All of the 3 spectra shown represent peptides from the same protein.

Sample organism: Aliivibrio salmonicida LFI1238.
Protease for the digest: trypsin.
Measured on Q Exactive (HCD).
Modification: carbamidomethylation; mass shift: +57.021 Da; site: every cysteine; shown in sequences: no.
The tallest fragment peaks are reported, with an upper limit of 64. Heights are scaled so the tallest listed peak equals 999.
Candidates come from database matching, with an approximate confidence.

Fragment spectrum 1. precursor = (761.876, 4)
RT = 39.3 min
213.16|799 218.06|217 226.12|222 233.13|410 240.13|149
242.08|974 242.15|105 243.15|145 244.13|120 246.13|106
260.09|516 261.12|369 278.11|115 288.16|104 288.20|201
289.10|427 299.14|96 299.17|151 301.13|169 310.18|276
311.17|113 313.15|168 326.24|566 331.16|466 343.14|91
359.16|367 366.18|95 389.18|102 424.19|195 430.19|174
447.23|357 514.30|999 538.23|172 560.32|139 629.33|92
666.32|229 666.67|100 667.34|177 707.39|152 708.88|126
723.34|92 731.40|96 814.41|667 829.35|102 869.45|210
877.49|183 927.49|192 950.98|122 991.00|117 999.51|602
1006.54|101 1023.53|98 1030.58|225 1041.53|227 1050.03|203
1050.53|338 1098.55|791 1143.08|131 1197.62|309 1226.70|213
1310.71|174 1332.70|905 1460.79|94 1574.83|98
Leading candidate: DSGVAGCLSVTPYYNKPTQEGLFLHYK
Assignment confidence: confident
Peaks accounted for:
213.16|799(unassigned) 218.06|217(unassigned) 226.12|222(int SGV-18) 233.13|410(unassigned) 240.13|149(unassigned)
242.08|974(b3-18) 242.15|105(unassigned) 243.15|145(unassigned) 244.13|120(int SGV) 246.13|106(unassigned)
260.09|516(b3) 261.12|369(unassigned) 278.11|115(unassigned) 288.16|104(int SVT) 288.20|201(unassigned)
289.10|427(int AGC) 299.14|96(unassigned) 299.17|151(unassigned) 301.13|169(unassigned) 310.18|276(y2)
311.17|113(unassigned) 313.15|168(unassigned) 326.24|566(unassigned) 331.16|466(a4) 343.14|91(unassigned)
359.16|367(b4) 366.18|95(unassigned) 389.18|102(unassigned) 424.19|195(int PYY) 430.19|174(b5)
447.23|357(y3) 514.30|999(unassigned) 538.23|172(int PYYN) 560.32|139(y4) 629.33|92(unassigned)
666.32|229(int PYYNK) 666.67|100(y16^3) 667.34|177(unassigned) 707.39|152(y5) 708.88|126(unassigned)
723.34|92(unassigned) 731.40|96(unassigned) 814.41|667(unassigned) 829.35|102(b9-18) 869.45|210(y14^2)
877.49|183(y7) 927.49|192(unassigned) 950.98|122(y15^2) 991.00|117(y16-17^2) 999.51|602(y16^2)
1006.54|101(y8) 1023.53|98(unassigned) 1030.58|225(unassigned) 1041.53|227(unassigned) 1050.03|203(y17^2)
1050.53|338(y17^2+i) 1098.55|791(unassigned) 1143.08|131(y19^2) 1197.62|309(unassigned) 1226.70|213(unassigned)
1310.71|174(unassigned) 1332.70|905(y11) 1460.79|94(y12) 1574.83|98(y13)
Likely interfering peptide: VILVGNLGQDPEIR, 2+, precursor 761.93. Ions: b2 (213.16) | y2 (288.20) | b3 (326.24) | y4 (514.30) | y5 (629.33) | y7 (814.41) | y8 (927.49) | y9 (1041.53) | y10 (1098.55) | y11 (1197.62) | y12 (1310.71)

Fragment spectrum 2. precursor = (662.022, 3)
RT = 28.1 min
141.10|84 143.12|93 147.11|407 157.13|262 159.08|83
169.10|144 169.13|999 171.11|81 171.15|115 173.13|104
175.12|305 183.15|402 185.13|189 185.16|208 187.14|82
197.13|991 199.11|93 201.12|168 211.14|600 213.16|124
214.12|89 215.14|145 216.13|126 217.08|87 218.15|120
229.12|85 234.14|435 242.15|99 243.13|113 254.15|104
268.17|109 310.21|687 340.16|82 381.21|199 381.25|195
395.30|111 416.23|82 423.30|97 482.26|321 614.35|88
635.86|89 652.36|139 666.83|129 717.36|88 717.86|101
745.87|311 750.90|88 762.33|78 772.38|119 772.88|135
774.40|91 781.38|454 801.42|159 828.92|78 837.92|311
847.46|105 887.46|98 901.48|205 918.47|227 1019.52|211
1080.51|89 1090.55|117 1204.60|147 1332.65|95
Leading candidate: IPVIAGTGANATHEAVTFSK
Assignment confidence: confident
Peaks accounted for:
141.10|84(unassigned) 143.12|93(int AV-28) 147.11|407(y1) 157.13|262(int IA-28) 159.08|83(int GT)
169.10|144(unassigned) 169.13|999(int PV-28) 171.11|81(int AV) 171.15|115(unassigned) 173.13|104(int VT-28)
175.12|305(unassigned) 183.15|402(a2) 185.13|189(int IA) 185.16|208(int VI-28) 187.14|82(unassigned)
197.13|991(int PV) 199.11|93(unassigned) 201.12|168(int VT) 211.14|600(b2) 213.16|124(int VI)
214.12|89(unassigned) 215.14|145(unassigned) 216.13|126(y2-18) 217.08|87(unassigned) 218.15|120(unassigned)
229.12|85(unassigned) 234.14|435(y2) 242.15|99(int IAG) 243.13|113(unassigned) 254.15|104(unassigned)
268.17|109(unassigned) 310.21|687(b3) 340.16|82(unassigned) 381.21|199(y3) 381.25|195(int PVIA)
395.30|111(a4) 416.23|82(unassigned) 423.30|97(b4) 482.26|321(y4) 614.35|88(unassigned)
635.86|89(unassigned) 652.36|139(y6) 666.83|129(y13^2) 717.36|88(y14^2) 717.86|101(y14^2+i)
745.87|311(y15^2) 750.90|88(unassigned) 762.33|78(unassigned) 772.38|119(y16-18^2) 772.88|135(y16-17^2)
774.40|91(unassigned) 781.38|454(y16^2) 801.42|159(unassigned) 828.92|78(y17-18^2) 837.92|311(y17^2)
847.46|105(unassigned) 887.46|98(y18^2) 901.48|205(unassigned) 918.47|227(y8) 1019.52|211(y9)
1080.51|89(unassigned) 1090.55|117(y10) 1204.60|147(y11) 1332.65|95(y13)

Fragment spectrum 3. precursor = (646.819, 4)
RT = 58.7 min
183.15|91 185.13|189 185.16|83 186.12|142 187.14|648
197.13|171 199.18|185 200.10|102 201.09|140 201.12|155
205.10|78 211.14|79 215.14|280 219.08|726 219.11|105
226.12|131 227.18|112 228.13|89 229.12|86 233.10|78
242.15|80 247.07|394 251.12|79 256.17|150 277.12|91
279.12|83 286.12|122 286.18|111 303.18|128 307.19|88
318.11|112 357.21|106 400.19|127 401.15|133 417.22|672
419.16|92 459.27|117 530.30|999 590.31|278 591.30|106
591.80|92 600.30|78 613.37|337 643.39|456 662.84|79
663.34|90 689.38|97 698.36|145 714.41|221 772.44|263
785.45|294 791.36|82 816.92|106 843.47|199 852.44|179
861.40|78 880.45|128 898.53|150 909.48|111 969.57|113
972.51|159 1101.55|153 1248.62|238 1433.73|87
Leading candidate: DMATMFALAAQGKFEEAEIINQR
Assignment confidence: confident
Peaks accounted for:
183.15|91(unassigned) 185.13|189(int AL) 185.16|83(unassigned) 186.12|142(int GK) 187.14|648(unassigned)
197.13|171(unassigned) 199.18|185(int II-28) 200.10|102(int AQ) 201.09|140(int EA) 201.12|155(unassigned)
205.10|78(int TM-28) 211.14|79(unassigned) 215.14|280(unassigned) 219.08|726(a2) 219.11|105(int FA)
226.12|131(unassigned) 227.18|112(int II) 228.13|89(int IN) 229.12|86(unassigned) 233.10|78(int TM)
242.15|80(unassigned) 247.07|394(b2) 251.12|79(int MF-28) 256.17|150(int ALA) 277.12|91(int FE)
279.12|83(int MF) 286.12|122(unassigned) 286.18|111(unassigned) 303.18|128(y2) 307.19|88(unassigned)
318.11|112(b3) 357.21|106(unassigned) 400.19|127(y3-17) 401.15|133(b4-18) 417.22|672(y3)
419.16|92(b4) 459.27|117(unassigned) 530.30|999(y4) 590.31|278(unassigned) 591.30|106(unassigned)
591.80|92(unassigned) 600.30|78(unassigned) 613.37|337(unassigned) 643.39|456(y5) 662.84|79(unassigned)
663.34|90(unassigned) 689.38|97(unassigned) 698.36|145(unassigned) 714.41|221(unassigned) 772.44|263(y6)
785.45|294(unassigned) 791.36|82(unassigned) 816.92|106(y14^2) 843.47|199(y7) 852.44|179(y15^2)
861.40|78(unassigned) 880.45|128(unassigned) 898.53|150(unassigned) 909.48|111(unassigned) 969.57|113(unassigned)
972.51|159(y8) 1101.55|153(y9) 1248.62|238(y10) 1433.73|87(y12)

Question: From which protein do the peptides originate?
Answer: 4-hydroxy-tetrahydrodipicolinate synthase (dapA, B6EJT2).

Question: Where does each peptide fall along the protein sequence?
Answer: IPVIAGTGANATHEAVTFSK (71-90), DSGVAGCLSVTPYYNKPTQEGLFLHYK (94-120), DMATMFALAAQGKFEEAEIINQR (213-235).

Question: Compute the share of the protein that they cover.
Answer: 70 of 293 amino acid residues (24%).